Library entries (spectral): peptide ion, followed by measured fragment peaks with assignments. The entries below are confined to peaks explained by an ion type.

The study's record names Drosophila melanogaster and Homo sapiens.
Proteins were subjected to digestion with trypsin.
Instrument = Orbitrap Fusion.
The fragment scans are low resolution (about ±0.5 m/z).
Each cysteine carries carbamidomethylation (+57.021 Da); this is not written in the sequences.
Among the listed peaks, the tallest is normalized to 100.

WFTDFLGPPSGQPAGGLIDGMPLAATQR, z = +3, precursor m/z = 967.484
120.10 (5) [immonium F]
175.02 (8) [y1]
286.14 (8) [y2-17]
334.08 (7) [b2]
378.76 (27) [y7^2+]
404.14 (10) [y3]
475.18 (13) [y4]
546.21 (9) [y5]
550.12 (7) [b4]
659.24 (7) [y6]
697.23 (5) [b5]
756.35 (100) [y7]
757.36 (34) [y7 iso1]
784.34 (15) [y16^2+]
808.29 (6) [b16^2+]
810.26 (13) [b6]
811.19 (5) [b6 iso1]
867.28 (12) [b7]
868.23 (5) [b7 iso1]
887.33 (7) [y8]
920.40 (5) [y19^2+]
944.37 (31) [y9]
945.38 (13) [y9 iso1]
1017.54 (28) [y21^2+]
1045.95 (6) [y22^2+]
1059.39 (57) [y10]
1060.33 (16) [y10 iso1]
1172.42 (24) [y11]
1173.44 (11) [y11 iso1]
Match probability: 0.99

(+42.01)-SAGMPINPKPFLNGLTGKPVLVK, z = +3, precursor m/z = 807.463
120.06 (41) [immonium F]
129.06 (33) [y1-18]
147.07 (20) [y1]
183.09 (30) [b2-18]
201.12 (19) [b2]
258.10 (100) [b3]
555.30 (25) [y5]
622.83 (34) [b18^3+]
678.13 (51) [y19^3+]
841.55 (14) [y8]
869.61 (18) [b17^2+]
920.40 (22) [b9-18]
1016.66 (99) [y19^2+]
1088.35 (18) [b21^2+]
Match probability: 0.99

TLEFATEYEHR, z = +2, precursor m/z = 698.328
120.08 (7) [immonium F]
136.12 (12) [immonium Y]
158.06 (6) [y1-17]
175.09 (31) [y1]
187.14 (100) [a2]
215.09 (55) [b2]
312.13 (21) [y2]
344.12 (28) [b3]
441.12 (7) [y3]
526.79 (9) [y8^2+]
591.25 (15) [y9^2+]
604.18 (22) [y4]
647.84 (6) [y10^2+]
733.21 (18) [y5]
734.19 (7) [y5 iso1]
834.19 (44) [y6]
835.16 (14) [y6 iso1]
887.24 (6) [y7-18]
905.21 (49) [y7]
906.23 (16) [y7 iso1]
1052.30 (44) [y8]
1053.23 (19) [y8 iso1]
1163.39 (8) [y9-18]
1181.35 (30) [y9]
1182.28 (17) [y9 iso1]
Match probability: 0.99